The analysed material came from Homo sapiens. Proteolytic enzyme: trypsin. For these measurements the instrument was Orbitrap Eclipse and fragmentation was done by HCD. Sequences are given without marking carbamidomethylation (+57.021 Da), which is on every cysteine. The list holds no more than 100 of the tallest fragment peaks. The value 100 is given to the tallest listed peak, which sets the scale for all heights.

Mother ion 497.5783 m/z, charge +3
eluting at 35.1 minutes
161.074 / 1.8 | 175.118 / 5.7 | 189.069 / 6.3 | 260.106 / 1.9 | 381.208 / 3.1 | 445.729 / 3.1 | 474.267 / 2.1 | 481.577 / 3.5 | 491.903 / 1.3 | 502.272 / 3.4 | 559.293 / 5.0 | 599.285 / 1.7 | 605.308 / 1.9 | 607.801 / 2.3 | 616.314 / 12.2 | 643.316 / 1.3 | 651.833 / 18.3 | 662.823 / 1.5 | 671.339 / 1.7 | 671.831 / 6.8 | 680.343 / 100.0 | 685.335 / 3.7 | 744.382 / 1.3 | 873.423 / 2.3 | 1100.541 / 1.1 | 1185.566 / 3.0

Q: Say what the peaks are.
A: y12++ 680.343 | y11++ 651.833 | y10++ 616.314 | y12-NH3++ 671.831 | b2 189.069 | y1 175.118 | y9++ 559.293 | y8++ 502.272 | y6++ 381.208 | y7++ 445.729 | y10-NH3++ 607.801 | y7-NH3 873.423 | y4 474.267 | y5 605.308 | b3 260.106 | a2 161.074 | y12-H2O++ 671.339 | y6-NH3 744.382 | y11-NH3++ 643.316 | prec-NH3+++ 491.903

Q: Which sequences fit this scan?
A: MGANNLERMGLER
Reliability: high